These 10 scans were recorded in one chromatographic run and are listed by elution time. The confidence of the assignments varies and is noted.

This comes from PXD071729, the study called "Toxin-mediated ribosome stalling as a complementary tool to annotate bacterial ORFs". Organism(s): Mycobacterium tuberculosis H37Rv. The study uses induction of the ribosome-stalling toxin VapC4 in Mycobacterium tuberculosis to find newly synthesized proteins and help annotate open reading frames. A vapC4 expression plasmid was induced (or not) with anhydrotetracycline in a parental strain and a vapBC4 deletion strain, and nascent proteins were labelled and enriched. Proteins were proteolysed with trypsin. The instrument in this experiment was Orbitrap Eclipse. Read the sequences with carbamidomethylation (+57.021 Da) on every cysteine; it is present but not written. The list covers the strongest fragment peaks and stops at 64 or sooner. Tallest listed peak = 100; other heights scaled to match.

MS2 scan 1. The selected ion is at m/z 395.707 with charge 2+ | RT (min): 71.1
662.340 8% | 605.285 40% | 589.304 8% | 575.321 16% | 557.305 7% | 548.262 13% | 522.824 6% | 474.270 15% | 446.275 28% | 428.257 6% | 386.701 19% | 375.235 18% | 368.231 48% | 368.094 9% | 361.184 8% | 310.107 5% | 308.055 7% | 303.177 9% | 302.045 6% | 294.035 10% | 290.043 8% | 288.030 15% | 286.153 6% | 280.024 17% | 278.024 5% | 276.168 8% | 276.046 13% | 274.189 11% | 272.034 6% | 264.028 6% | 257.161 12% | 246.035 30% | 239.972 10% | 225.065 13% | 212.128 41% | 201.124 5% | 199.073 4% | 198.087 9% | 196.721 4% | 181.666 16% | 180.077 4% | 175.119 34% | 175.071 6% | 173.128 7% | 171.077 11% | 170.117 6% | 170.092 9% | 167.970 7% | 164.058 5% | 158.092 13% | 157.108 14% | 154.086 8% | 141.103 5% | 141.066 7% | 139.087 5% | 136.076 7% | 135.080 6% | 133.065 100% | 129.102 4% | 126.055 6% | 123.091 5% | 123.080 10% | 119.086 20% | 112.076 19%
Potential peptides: {"QSEATVR": "confident, 99%"}
Intensity explained: 24% | Source protein: Probable transcriptional regulatory protein (Probably AsnC-family) (Rv3050c, I6XG13) | Observed mass: 789.399 Da | Residues the ladder does not order: none
Identified fragments: 157.11 is y1-H2O, 158.09 is y1-NH3, 175.12 is y1, 198.09 is b2-H2O, 199.07 is b2-NH3, 257.16 is y2-NH3, 274.19 is y2, 375.24 is y3, 386.70 is precursor-H2O++, 428.26 is y4-H2O, 446.28 is y4, 557.31 is y5-H2O, 575.32 is y5, 662.34 is y6

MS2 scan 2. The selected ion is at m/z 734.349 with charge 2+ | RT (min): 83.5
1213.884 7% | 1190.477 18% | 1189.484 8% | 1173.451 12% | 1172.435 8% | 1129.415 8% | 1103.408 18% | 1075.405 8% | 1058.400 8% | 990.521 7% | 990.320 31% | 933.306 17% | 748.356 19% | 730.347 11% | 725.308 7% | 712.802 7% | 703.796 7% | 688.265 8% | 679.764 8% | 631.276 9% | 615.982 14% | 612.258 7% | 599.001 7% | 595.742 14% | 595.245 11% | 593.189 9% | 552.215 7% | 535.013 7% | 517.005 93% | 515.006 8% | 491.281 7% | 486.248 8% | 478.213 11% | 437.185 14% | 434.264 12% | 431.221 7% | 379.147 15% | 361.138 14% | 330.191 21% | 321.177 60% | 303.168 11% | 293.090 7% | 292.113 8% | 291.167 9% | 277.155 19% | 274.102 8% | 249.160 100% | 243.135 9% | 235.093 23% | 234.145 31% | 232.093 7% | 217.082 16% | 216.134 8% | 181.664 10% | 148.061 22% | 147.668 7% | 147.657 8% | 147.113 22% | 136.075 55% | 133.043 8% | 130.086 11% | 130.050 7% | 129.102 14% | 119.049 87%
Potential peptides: {"LTEM[Oxidation]SAVLEVSGSE": "probable, 90%"}
Intensity explained: 15% | Observed mass: 1466.683 Da | Residues the ladder does not order: L1-V7, L8-E9
Identified fragments: 130.05 is y1-H2O, 148.06 is y1, 217.08 is y2-H2O, 235.09 is y2, 274.10 is y3-H2O, 292.11 is y3, 361.14 is y4-H2O, 379.15 is y4, 478.21 is y5, 631.28 is b6-H2O, 730.35 is b7-H2O, 748.36 is b7

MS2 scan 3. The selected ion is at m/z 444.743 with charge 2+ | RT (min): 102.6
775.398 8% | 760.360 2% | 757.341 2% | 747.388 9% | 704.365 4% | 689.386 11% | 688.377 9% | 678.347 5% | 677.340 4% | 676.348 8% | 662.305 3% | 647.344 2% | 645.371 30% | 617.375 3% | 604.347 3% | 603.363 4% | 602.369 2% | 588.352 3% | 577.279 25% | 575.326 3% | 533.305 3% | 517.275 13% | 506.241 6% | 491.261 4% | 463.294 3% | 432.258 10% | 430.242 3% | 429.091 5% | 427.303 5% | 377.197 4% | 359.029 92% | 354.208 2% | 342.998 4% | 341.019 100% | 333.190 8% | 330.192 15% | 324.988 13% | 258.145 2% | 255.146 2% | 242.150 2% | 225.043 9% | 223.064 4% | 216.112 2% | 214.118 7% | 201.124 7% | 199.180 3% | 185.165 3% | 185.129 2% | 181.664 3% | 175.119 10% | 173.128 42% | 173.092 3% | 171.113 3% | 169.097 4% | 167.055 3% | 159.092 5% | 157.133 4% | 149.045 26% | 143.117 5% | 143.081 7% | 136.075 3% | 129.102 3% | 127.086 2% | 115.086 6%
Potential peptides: {"LAESAELR": "likely, 70%"}
Observed mass: 887.471 Da
Identified fragments: 157.13 is a2, 175.12 is y1, 185.13 is b2, 575.33 is y5, 704.37 is y6, 775.40 is y7
Another precursor seems to contribute: AAAVAEAMR, 2+, precursor 445.23. Ions: 143.08 is b2, 214.12 is b3, 377.20 is y3, 506.24 is y4, 577.28 is y5, 676.35 is y6, 747.39 is y7

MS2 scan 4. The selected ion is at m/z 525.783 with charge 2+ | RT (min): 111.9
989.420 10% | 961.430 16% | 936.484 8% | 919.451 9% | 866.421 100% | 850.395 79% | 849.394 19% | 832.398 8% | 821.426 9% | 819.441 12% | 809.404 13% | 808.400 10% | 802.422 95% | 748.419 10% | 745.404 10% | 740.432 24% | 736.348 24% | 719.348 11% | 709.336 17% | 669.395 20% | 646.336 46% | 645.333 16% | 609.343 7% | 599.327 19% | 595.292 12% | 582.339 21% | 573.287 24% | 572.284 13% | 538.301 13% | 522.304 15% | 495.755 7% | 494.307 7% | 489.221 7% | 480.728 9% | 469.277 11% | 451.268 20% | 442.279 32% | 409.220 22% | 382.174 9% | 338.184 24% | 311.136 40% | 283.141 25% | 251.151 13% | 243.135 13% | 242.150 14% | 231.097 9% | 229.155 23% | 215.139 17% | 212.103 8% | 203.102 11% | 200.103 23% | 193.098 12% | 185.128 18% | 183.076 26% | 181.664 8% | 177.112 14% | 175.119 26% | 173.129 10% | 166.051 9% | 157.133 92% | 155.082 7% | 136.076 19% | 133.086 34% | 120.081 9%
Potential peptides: {"[Gln->pyro-Glu]-QAGAASLHLSL": "probable, 90%"}
Intensity explained: 16% | Source protein: Ribulose-phosphate 3-epimerase (rpe, P9WI51) | Observed mass: 1049.551 Da | Residues the ladder does not order: Q1-A2, G3-A4, S6-L7, L9-L11
Identified fragments: 155.08 is a2, 166.05 is b2-NH3, 183.08 is b2, 212.10 is a3, 283.14 is a4, 311.14 is b4, 382.17 is b5, 451.27 is y4-H2O, 469.28 is y4, 669.40 is y6, 719.35 is b8, 740.43 is y7

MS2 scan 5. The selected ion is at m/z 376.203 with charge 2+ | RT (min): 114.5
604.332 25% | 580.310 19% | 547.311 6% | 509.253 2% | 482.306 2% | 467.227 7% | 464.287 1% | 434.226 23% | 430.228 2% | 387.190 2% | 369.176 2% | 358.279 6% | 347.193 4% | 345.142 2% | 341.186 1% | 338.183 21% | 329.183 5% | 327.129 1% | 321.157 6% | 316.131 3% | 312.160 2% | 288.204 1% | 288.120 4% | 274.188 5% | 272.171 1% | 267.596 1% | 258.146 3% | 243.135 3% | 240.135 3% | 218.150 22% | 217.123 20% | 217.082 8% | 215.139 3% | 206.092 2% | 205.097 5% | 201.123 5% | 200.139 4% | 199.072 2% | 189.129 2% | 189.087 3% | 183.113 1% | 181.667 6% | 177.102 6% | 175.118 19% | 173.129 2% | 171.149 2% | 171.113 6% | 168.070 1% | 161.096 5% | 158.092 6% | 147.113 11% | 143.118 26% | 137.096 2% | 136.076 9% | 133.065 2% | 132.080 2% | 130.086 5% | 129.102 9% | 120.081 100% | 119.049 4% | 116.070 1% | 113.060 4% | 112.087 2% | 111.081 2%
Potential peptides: {"FGISEAK": "confident, 99%"}
Intensity explained: 61% | Source protein: Enoyl-CoA hydratase EchA19 (echA19, O53561) | Observed mass: 750.391 Da | Residues the ladder does not order: none
Identified fragments: 120.08 is immonium F, 129.10 is y1-H2O, 130.09 is y1-NH3, 143.12 is GI-CO internal, 147.11 is y1, 171.11 is GI internal, 177.10 is a2, 189.09 is SE-CO internal, 199.07 is SE-H2O internal, 200.14 is y2-H2O, 201.12 is y2-NH3, 205.10 is b2, 217.08 is SE internal, 218.15 is y2, 240.14 is GIS-H2O internal, 258.15 is GIS internal, 288.12 is SEA internal, 329.18 is y3-H2O, 347.19 is y3, 387.19 is GISE internal, 434.23 is y4, 547.31 is y5, 604.33 is y6

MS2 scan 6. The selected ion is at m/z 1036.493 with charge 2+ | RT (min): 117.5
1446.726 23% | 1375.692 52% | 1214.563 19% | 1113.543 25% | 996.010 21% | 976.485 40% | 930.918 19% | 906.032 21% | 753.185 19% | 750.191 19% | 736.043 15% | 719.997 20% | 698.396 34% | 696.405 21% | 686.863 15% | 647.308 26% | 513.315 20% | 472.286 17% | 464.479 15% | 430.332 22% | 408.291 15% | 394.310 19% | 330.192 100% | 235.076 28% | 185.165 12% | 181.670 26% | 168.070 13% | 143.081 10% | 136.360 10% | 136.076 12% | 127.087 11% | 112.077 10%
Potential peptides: {"SM[Oxidation]YDLAGGTAIYDNAPLQR": "probable, 90%"}
Intensity explained: 29% | Source protein: Hydroxylase (Rv3094c, O05773) | Observed mass: 2070.971 Da | Residues the ladder does not order: S1-M2, Y3-L5, G7-I11, Y12-D13, N14-A15, P16-R19
Identified fragments: 136.08 is immonium Y, 235.08 is b2, 513.32 is y4, 698.40 is y6, 976.49 is y8, 1375.69 is y13, 1446.73 is y14

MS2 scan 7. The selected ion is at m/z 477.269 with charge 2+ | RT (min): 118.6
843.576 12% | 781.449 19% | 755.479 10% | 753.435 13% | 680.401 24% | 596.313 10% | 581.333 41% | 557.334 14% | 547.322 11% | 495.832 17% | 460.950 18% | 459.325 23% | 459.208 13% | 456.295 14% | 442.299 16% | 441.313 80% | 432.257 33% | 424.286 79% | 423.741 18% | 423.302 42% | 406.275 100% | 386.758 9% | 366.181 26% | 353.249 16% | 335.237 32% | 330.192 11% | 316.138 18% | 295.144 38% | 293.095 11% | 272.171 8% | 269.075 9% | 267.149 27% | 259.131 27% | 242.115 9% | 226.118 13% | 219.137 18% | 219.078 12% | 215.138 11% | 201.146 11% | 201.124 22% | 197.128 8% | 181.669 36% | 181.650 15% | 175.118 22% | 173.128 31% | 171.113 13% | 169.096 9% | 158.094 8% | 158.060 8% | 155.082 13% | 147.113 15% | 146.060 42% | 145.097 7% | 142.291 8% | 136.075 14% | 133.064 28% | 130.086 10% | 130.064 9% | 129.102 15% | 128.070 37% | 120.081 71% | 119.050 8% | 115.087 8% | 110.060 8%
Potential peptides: {"ATTVASYLK": "probable, 90%"}
Intensity explained: 11% | Source protein: Probable arabinosyltransferase C (embC, P9WNL5) | Observed mass: 952.523 Da | Residues the ladder does not order: A1-T2, A5-L8
Identified fragments: 129.10 is y1-H2O, 130.09 is y1-NH3, 136.08 is immonium Y, 145.10 is a2, 147.11 is y1, 155.08 is b2-H2O, 581.33 is y5, 680.40 is y6, 781.45 is y7

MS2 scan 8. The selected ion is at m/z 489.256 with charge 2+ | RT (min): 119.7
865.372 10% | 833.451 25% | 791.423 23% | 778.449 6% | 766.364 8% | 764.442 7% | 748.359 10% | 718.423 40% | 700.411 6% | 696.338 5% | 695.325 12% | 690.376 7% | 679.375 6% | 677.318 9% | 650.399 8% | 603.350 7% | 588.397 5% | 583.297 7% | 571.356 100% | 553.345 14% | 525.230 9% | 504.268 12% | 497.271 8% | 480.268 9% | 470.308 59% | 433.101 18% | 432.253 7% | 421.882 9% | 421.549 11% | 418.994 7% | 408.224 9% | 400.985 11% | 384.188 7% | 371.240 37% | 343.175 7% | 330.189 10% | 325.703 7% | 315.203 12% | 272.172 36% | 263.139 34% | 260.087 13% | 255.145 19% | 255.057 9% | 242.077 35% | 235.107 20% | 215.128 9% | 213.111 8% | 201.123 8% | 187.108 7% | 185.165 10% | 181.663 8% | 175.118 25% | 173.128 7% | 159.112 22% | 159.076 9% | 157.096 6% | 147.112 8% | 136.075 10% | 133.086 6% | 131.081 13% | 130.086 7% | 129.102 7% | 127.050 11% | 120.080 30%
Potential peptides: {"GSDFTVVPR": "confident, 99%"}
Intensity explained: 50% | Source protein: Glutathione hydrolase proenzyme (ggtA, I6X9S5) | Observed mass: 976.497 Da | Residues the ladder does not order: G1-S2
Identified fragments: 120.08 is immonium F, 127.05 is b2-H2O, 173.13 is TV-CO internal, 175.12 is y1, 201.12 is TV internal, 242.08 is b3-H2O, 255.15 is y2-NH3, 260.09 is b3, 272.17 is y2, 371.24 is y3, 408.22 is y7-H2O++, 470.31 is y4, 553.35 is y5-H2O, 571.36 is y5, 700.41 is y6-H2O, 718.42 is y6, 833.45 is y7

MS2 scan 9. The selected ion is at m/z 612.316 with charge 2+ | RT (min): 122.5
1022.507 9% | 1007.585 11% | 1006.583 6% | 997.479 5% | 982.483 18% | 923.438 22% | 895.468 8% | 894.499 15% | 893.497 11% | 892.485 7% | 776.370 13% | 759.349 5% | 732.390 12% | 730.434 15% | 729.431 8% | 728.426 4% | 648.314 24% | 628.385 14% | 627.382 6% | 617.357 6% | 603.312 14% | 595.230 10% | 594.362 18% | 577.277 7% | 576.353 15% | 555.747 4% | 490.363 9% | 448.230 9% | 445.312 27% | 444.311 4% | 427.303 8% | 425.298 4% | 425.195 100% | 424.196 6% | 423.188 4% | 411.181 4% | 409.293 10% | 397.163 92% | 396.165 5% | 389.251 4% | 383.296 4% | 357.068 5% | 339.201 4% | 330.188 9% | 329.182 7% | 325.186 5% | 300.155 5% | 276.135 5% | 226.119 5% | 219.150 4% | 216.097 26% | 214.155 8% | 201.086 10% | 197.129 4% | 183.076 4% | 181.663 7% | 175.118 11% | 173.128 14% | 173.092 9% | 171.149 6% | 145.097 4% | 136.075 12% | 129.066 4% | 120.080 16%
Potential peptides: {"QLSYDEVLTR": "probable, 90%"}
Intensity explained: 13% | Source protein: Multifunctional non-homologous end joining DNA repair protein LigD (ligD, P9WNV3) | Observed mass: 1222.617 Da | Residues the ladder does not order: Q1-L2, E6-V7, L8-T9
Identified fragments: 136.08 is immonium Y, 175.12 is y1, 214.16 is a2, 329.18 is b3, 389.25 is y3, 448.23 is y7++, 603.31 is precursor-H2O++, 617.36 is y5, 732.39 is y6, 982.48 is y8
Another precursor seems to contribute: EAVFQAEAAMR, 2+, precursor 611.80. Ions: 201.09 is b2, 300.16 is b3, 577.28 is y5, 648.31 is y6, 776.37 is y7, 923.44 is y8, 1022.51 is y9

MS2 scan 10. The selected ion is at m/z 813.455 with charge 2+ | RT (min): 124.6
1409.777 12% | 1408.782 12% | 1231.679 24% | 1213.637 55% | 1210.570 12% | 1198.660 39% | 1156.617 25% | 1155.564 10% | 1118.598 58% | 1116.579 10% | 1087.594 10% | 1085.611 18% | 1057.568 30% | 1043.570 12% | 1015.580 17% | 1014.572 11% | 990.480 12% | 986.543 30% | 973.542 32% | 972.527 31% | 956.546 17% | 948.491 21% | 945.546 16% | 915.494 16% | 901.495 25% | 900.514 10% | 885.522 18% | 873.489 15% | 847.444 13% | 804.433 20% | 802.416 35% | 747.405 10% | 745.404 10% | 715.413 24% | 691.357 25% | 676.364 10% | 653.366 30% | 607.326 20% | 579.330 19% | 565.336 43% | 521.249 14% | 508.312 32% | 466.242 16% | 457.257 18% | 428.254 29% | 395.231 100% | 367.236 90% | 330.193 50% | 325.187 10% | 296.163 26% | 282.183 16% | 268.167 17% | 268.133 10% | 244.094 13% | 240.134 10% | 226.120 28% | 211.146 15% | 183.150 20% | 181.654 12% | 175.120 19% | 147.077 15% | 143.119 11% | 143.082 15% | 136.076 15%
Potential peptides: {"[Gln->pyro-Glu]-QLAVLGLTGHPQPIAAG": "confident, 99%"}
Intensity explained: 46% | Source protein: Acid phosphatase (gpm2, Q6MWZ7) | Observed mass: 1624.895 Da | Residues the ladder does not order: Q1-A3, G9-H10, P11-Q12, P13-I14, A16-G17
Identified fragments: 147.08 is y2, 268.17 is a3, 282.18 is PIA internal, 296.16 is b3, 367.24 is a4, 395.23 is b4, 428.25 is y5, 466.24 is y10-NH3++, 508.31 is b5, 565.34 is b6, 607.33 is y13-H2O++, 653.37 is y7, 804.43 is precursor-H2O++, 847.44 is y9, 948.49 is y10, 973.54 is b10, 1043.57 is y11-H2O, 1118.60 is y12, 1198.66 is b12, 1231.68 is y13, 1408.78 is b14, 1409.78 is b14 isotope